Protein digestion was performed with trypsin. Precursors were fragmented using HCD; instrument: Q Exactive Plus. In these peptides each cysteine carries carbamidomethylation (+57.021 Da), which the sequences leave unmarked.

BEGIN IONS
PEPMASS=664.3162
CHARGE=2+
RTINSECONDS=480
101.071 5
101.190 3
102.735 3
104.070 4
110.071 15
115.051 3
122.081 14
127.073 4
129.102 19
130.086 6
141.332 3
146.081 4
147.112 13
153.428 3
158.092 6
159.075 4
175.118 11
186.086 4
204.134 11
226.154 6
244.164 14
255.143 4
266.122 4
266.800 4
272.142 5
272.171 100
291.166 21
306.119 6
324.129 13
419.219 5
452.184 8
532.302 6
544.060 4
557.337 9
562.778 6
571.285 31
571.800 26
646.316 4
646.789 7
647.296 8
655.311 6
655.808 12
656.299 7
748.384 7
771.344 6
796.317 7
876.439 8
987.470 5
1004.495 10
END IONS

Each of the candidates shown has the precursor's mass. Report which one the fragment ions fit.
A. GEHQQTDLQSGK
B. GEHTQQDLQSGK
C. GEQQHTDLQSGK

A
How many b and y ions does each candidate match? 12 for A, 9 for B and 8 for C.

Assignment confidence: 99%
Assignments: Imm-Q 101.071, Imm-H 110.071, y1-H2O 129.102, y1-NH3 130.086, y1 147.112, a2 159.075, y2 204.134, internal HQ 266.122, y3 291.166, b3-H2O 306.119, b3 324.129, y4 419.219, b4 452.184, y5 532.302, y10-NH3++ 562.778, y10++ 571.285, p-H2O++ 655.311, p-NH3++ 655.808, y7 748.384, b7 796.317, y8 876.439, y9-NH3 987.470, y9 1004.495